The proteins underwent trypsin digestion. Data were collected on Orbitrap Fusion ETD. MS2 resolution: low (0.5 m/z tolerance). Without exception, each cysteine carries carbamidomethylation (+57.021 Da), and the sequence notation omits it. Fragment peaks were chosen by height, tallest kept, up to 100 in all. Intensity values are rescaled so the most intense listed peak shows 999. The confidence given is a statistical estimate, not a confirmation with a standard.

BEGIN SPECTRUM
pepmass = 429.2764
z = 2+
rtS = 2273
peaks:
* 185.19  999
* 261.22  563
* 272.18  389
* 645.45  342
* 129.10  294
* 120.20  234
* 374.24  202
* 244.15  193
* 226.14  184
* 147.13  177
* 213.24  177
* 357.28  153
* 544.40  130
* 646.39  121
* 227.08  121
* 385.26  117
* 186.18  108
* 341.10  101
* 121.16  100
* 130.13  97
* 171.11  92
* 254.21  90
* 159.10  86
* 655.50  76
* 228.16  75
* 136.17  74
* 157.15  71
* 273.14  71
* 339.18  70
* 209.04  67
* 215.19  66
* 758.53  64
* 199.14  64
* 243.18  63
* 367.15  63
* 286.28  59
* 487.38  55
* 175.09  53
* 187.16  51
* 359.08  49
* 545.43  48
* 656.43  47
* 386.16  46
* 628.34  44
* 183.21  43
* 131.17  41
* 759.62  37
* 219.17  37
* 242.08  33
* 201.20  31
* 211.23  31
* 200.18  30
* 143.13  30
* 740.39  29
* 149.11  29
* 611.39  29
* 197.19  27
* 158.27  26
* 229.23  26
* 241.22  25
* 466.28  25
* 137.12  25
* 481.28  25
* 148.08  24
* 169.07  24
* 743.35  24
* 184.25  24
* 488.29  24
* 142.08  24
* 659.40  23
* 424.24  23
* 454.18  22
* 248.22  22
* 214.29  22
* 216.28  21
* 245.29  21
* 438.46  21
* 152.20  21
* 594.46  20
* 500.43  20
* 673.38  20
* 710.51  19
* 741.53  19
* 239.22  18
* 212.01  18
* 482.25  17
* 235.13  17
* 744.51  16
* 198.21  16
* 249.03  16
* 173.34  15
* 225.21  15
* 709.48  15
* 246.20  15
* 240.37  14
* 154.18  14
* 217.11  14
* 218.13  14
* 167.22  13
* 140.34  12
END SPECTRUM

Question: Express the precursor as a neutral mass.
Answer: 856.538 Da, which is the difference m/z − 1.00728 multiplied by 2.

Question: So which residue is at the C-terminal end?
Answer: That is lysine (K).

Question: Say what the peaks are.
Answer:
y1+ 147.13
y2+ 261.22
y3+ 374.24
y4+ 487.38
y5+ 544.40
y6+ 645.45
y7+ 758.53
b2+ 213.24
y1-H2O+ 129.10
y2-H2O+ 243.18
y3-NH3+ 357.28
a2+ 185.19
a3+ 286.28
y2-NH3+ or y4++ 244.15
y4+ isotope 488.29
y5+ isotope 545.43
y6+ isotope 646.39
y7+ isotope 759.62

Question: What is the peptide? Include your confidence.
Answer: {"VLTGLINK": 0.99}

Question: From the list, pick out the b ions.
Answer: b2.